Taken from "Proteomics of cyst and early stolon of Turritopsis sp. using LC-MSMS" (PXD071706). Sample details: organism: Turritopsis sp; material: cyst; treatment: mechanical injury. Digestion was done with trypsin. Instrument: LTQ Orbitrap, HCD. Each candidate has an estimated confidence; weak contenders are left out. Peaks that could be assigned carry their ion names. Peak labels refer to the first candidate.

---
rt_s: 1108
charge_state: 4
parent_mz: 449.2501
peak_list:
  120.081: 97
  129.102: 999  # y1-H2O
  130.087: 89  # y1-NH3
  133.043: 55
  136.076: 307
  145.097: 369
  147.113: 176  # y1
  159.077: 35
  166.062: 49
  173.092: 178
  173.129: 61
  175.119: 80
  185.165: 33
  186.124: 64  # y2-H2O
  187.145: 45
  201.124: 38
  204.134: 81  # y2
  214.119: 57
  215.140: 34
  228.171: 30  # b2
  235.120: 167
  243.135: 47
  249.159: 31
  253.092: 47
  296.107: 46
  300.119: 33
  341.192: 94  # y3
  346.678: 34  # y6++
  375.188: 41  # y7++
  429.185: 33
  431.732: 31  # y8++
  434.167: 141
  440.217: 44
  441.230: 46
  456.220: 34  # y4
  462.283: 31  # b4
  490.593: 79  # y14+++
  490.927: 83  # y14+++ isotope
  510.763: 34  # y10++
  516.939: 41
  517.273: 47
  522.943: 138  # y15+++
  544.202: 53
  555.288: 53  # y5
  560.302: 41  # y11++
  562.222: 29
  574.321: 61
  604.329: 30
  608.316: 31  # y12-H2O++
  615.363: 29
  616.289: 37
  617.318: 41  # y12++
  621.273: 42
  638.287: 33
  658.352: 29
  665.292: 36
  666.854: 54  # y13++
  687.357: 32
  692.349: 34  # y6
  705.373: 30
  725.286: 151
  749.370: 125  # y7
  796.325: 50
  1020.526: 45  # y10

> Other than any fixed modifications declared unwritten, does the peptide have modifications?
No, none to report.

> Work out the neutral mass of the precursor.
1792.971 Da, found by subtracting 1.00728 from the m/z and multiplying the difference by 4.

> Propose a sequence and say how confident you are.
VKPHVNVGTIGHVDHGK - 99%

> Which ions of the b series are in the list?
b2 and b4.

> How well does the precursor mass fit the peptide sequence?
Error +0.9 ppm vs. calculated m/z 449.2497.

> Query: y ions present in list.
y1, y2, y3, y4, y5, y6, y7, y8, y10, y11, y12, y13, y14 and y15.

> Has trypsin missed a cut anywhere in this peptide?
No.